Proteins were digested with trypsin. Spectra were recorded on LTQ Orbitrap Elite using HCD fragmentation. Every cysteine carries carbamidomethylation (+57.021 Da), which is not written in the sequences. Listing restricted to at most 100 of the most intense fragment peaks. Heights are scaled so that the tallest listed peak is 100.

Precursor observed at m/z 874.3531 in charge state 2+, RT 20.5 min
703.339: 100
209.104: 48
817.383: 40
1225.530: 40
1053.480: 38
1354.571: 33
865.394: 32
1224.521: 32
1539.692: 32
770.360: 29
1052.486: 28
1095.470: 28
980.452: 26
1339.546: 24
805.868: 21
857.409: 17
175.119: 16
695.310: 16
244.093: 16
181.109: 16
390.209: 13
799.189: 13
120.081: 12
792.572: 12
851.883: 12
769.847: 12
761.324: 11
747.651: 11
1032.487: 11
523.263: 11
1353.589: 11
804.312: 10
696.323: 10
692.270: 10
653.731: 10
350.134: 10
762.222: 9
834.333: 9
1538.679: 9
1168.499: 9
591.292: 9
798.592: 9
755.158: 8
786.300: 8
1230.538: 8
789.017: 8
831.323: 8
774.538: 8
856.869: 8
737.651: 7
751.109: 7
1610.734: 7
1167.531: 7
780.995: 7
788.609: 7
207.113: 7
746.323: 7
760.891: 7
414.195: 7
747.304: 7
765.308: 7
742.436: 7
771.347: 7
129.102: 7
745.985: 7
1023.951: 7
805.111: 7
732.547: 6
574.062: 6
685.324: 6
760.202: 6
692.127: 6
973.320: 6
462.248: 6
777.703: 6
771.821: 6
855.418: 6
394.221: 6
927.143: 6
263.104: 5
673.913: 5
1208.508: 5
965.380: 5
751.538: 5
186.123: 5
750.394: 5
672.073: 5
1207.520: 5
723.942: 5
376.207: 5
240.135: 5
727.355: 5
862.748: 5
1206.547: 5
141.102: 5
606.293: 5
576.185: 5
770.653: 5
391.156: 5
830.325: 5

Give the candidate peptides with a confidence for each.
- SSSFDEDYNPSENTR [0.99]

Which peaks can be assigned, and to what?
imm(F) (120.081), y1 (175.119), b3-H2O (244.093), internal-SFD (350.134), y3 (390.209), b4-H2O (391.156), y5 (606.293), y6-H2O (685.324), y6 (703.339), y7 (817.383), y8 (980.452), y9 (1095.470), y10 (1224.521), y10 iso1 (1225.530), y11 (1339.546)